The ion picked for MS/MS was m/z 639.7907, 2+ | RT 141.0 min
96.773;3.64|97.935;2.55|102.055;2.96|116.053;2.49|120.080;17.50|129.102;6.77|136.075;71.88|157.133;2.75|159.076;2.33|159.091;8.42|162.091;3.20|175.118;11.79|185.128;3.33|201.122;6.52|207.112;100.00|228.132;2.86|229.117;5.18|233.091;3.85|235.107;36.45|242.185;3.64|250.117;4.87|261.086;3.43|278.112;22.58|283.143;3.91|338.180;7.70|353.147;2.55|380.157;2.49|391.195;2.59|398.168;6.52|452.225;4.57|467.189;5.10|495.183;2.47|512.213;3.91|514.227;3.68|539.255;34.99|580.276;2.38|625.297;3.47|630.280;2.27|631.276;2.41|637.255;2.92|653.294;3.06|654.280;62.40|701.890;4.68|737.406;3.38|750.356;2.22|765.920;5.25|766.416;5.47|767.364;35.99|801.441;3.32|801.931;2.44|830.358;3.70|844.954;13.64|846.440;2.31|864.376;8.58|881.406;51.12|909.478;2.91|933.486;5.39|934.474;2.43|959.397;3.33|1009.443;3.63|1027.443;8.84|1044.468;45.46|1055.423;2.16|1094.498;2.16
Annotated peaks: 175.12 (y1 +R), 338.18 (y2 +Y), 452.23 (y3 +N), 539.26 (y4 +S), 654.28 (y5 +N(deam)), 767.36 (y6 +L), 881.41 (y7 +N), 1044.47 (y8 +Y), 235.11 (b2 +SF), 398.17 (b3 +Y), 512.21 (b4 +N), 625.30 (b5 +L), 637.26 (y5-NH3), 864.38 (y7-NH3), 1027.44 (y8-NH3), 514.23 (y8-NH3²⁺), 380.16 (b3-H2O), 495.18 (b4-NH3), 207.11 (a2), 631.28 (parent-NH3²⁺), 201.12 (internal LN(deam)-CO), 228.13 (internal NL), 229.12 (internal LN(deam)), 250.12 (internal YN-CO), 278.11 (internal YN), 391.20 (internal YNL), 120.08 (Imm-F), 136.08 (Imm-Y)
Candidates:
  SFYNLN(deam)SNYR (secure, 99%)
Chemical formula: C57H79N15O19; Error: -0.6 ppm; Explained intensity: 81%; Cleavages seen: 8 of 9; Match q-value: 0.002; Measured neutral mass: 1277.567 Da

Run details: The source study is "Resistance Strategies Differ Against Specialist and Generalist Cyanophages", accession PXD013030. The sample: organism: Synechococcus; treatment: cyanophage infection. Digestion protease: trypsin. Fragment spectra were generated by HCD and measured on Q Exactive.